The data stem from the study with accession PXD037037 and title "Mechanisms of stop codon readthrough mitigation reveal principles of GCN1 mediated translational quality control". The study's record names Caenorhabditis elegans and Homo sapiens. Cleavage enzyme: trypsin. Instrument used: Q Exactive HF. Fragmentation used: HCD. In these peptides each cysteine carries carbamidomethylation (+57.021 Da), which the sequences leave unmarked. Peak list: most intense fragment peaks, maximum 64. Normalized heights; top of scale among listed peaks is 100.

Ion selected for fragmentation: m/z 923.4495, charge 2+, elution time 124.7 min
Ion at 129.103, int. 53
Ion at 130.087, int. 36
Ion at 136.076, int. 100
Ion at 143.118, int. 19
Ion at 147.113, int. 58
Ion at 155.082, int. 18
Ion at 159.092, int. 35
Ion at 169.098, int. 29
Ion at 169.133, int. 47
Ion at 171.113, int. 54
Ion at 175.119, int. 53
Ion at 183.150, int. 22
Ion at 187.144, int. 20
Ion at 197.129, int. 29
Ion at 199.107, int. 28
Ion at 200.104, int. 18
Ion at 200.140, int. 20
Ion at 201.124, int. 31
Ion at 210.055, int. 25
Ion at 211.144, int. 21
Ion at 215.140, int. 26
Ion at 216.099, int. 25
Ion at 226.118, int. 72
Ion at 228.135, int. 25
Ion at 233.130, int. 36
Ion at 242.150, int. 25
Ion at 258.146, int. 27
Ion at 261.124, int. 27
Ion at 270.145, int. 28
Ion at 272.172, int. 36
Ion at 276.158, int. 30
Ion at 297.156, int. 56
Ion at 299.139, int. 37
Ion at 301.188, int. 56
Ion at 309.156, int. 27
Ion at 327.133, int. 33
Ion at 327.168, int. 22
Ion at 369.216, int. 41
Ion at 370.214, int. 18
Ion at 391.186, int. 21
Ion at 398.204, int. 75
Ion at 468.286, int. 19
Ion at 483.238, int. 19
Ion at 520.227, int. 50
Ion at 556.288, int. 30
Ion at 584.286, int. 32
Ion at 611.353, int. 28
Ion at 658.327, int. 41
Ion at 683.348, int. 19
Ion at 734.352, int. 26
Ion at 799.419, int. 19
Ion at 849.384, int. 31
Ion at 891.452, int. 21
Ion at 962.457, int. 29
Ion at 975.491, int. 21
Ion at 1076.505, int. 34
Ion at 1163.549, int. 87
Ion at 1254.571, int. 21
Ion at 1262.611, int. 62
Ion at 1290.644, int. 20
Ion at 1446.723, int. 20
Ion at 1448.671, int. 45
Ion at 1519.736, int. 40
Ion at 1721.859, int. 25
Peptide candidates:
#1 TPQAWVSNLDTIEDEK	confident, 99%
Chemical formula: C80H124N20O30; Mass error: +2.8 ppm; Intensity explained: 47%; Cleavages seen: 13 of 15; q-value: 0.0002; Source protein: Large ribosomal subunit protein uL4m (mrpl-4, O17005); Position in protein: 48-63; Protein's organism: Caenorhabditis elegans; Neutral mass: 1844.884 Da; Order taken from the database: T1-P2, T11-I12
Peak identities: y1-H2O = 129.103, y1-NH3 = 130.087, y1 = 147.113, W immonium = 159.092, a2 = 171.113, b2 = 199.107, y2-H2O = 258.146, y2 = 276.158, internal PQA = 297.156, b3-H2O = 309.156, b3 = 327.168, y3 = 391.186, b4 = 398.204, internal PQAW = 483.238, y4 = 520.227, a5 = 556.288, b5 = 584.286, b6 = 683.348, y6 = 734.352, y7 = 849.384, y8 = 962.457, y9 = 1076.505, y10 = 1163.549, y11 = 1262.611, y12 = 1448.671, y13 = 1519.736